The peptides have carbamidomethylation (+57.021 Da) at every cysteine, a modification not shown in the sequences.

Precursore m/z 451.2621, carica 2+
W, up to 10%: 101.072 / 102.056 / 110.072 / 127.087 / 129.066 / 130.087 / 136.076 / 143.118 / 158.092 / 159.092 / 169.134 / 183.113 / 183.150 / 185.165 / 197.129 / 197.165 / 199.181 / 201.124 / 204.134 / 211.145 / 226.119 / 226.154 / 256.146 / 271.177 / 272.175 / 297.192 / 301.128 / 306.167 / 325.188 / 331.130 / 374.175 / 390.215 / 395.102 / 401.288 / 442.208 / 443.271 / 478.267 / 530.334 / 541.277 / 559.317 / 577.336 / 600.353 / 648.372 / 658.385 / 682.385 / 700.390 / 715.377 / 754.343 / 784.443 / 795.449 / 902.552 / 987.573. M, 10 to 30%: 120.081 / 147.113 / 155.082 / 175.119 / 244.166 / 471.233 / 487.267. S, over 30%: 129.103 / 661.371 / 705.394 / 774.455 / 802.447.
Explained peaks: 101.072: int GA-CO; 120.081: imm F; 127.087: int PG-CO; 129.066: int GA; 129.103: y1-H2O; 130.087: y1-NH3; 147.113: y1; 155.082: int PG; 169.134: a2; 197.129: b2; 226.119: int PGA; 226.154: a3; 244.166: y2; 297.192: a4; 325.188: b4; 478.267: y4; 577.336: y5; 648.372: y6; 705.394: y7; 784.443: y8-H2O; 802.447: y8
Peptide matches:
#1 VPGAVSFPK	99%
Mods: none
Molecular formula: C43H68N10O11
Calculated mass: 900.5069 Da
Precursor mass error: +3.0 ppm
Backbone bonds with an ion: 7 of 8
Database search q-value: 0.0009
Protein's organism: Trypanosoma brucei
Measured neutral mass: 900.510 Da

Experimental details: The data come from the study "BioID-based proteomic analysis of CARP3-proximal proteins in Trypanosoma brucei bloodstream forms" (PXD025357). organism=Trypanosoma brucei. The study asks which proteins lie close to the flagellar tip protein CARP3, which is needed for social motility and tsetse fly salivary gland colonization in Trypanosoma brucei. The sample: material: cells; time: bloodstream form. For digestion, trypsin was used. The spectra were recorded on Q Exactive. Peaks come from MaxQuant's processed lists, in which most multiply charged fragments are given as 1+.